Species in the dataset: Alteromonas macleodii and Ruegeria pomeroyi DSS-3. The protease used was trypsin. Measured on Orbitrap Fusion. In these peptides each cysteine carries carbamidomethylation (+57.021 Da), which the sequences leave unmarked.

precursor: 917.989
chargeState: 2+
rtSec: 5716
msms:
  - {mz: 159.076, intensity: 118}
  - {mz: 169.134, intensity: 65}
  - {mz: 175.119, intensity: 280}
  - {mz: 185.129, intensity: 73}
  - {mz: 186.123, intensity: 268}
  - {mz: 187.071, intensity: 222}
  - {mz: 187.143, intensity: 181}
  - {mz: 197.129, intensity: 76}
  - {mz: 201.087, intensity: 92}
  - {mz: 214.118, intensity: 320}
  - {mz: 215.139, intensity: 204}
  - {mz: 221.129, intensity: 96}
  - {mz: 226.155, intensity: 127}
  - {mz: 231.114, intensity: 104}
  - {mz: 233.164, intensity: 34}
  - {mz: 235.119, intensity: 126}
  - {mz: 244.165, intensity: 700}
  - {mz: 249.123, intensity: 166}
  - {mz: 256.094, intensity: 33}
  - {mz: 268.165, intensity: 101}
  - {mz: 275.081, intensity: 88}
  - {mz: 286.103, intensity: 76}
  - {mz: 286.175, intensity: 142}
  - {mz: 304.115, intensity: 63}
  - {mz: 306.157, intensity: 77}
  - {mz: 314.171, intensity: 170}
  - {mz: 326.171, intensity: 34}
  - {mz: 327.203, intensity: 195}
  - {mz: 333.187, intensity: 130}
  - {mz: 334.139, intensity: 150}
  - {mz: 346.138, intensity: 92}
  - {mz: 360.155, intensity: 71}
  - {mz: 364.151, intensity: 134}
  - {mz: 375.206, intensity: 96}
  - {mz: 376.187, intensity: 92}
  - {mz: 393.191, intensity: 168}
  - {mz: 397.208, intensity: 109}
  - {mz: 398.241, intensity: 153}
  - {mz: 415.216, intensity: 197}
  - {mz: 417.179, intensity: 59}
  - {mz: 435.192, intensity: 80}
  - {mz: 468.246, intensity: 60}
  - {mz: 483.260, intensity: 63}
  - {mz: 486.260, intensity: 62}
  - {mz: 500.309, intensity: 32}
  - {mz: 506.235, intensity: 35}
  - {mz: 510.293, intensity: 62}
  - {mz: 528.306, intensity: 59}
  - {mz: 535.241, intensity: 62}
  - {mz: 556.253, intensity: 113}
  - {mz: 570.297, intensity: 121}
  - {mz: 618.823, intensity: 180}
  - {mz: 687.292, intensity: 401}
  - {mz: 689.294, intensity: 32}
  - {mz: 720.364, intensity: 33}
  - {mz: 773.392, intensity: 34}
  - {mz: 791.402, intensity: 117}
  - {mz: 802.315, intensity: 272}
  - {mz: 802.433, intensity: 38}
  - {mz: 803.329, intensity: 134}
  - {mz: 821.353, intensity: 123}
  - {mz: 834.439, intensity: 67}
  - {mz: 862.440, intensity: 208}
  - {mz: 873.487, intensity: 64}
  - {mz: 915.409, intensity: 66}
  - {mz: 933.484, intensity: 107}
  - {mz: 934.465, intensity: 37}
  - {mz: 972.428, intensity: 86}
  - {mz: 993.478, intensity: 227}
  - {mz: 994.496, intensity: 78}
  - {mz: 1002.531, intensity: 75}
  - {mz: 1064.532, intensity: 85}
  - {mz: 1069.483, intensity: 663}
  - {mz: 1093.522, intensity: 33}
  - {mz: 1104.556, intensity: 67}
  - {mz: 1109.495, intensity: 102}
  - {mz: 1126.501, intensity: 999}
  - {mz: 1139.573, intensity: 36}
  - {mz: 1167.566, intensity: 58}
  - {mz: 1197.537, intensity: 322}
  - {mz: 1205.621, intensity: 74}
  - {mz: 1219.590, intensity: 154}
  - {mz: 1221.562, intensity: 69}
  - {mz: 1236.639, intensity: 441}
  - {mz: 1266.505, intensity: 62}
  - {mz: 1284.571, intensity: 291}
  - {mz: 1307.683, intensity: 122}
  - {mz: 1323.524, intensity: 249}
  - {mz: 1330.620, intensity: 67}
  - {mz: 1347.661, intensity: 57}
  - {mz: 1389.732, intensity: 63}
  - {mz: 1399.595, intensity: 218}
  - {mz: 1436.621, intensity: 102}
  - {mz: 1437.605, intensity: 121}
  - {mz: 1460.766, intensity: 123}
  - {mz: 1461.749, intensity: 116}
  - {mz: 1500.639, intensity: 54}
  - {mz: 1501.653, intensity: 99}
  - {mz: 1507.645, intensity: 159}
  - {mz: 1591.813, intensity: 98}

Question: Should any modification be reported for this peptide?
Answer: Negative.

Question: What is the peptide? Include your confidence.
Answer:
- TLAELAPHEAATLAAMPK: 99%

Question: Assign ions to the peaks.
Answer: 244.165: y_2, 375.206: y_3, 873.487: y_9, 1002.531: y_10, 1139.573: y_11, 570.297: y_11²⁺, 1236.639: y_12, 618.823: y_12²⁺, 1307.683: y_13, 215.139: b_2, 286.175: b_3, 415.216: b_4, 528.306: b_5, 1104.556: b_11, 1205.621: b_12, 1389.732: b_14, 1460.766: b_15, 1591.813: b_16, 226.155: y_2-H2O, 197.129: b_2-H2O, 268.165: b_3-H2O, 397.208: b_4-H2O, 510.293: b_5-H2O, 187.143: a_2, 500.309: a_5, 314.171: int(LAE), 506.235: int(PHEAA)
Further peaks fit a co-eluting peptide: GEFTDSAGPGIDMYSMR [z=2] - 175.119: y_1, 187.071: b_2, 306.157: y_2, 334.139: b_3, 393.191: y_3, 556.253: y_4, 687.292: y_5, 802.315: y_6, 915.409: y_7, 972.428: y_8, 1069.483: y_9, 1126.501: y_10, 1197.537: y_11, 1284.571: y_12, 1399.595: y_13, 1500.639: y_14